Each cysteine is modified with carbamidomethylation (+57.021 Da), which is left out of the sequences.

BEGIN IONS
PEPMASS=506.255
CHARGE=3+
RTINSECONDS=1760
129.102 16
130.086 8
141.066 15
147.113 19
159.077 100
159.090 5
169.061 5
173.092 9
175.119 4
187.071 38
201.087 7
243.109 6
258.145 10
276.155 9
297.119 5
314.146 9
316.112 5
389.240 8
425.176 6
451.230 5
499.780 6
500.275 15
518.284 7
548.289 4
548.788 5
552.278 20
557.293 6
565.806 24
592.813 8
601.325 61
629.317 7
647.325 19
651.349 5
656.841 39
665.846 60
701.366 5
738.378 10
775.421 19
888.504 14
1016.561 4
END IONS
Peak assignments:
147.113  y1
276.155  y2
389.240  y3
518.284  y4
647.325  y5
775.421  y6
888.504  y7
1016.561  y8
565.806  y9²⁺
601.325  y10²⁺
665.846  y11²⁺
701.366  y12²⁺
187.071  b2
316.112  b3
129.102  y1-H2O
130.086  y1-NH3
258.145  y2-H2O
500.275  y4-H2O
629.317  y5-H2O
499.780  y8-H2O²⁺
557.293  y9-NH3²⁺
592.813  y10-NH3²⁺
656.841  y11-H2O²⁺
169.061  b2-H2O
159.077  a2
173.092  internal AE-CO
201.087  internal AE
243.109  internal NQ
314.146  internal ANQ
Best match: DAEANQLKEELEK
Conf.: very strong, 99%
Precursor neutral mass: 1515.743 Da

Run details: Experimental condition: run type: standard. Fragment ions were generated by HCD. Source: synthetic peptides.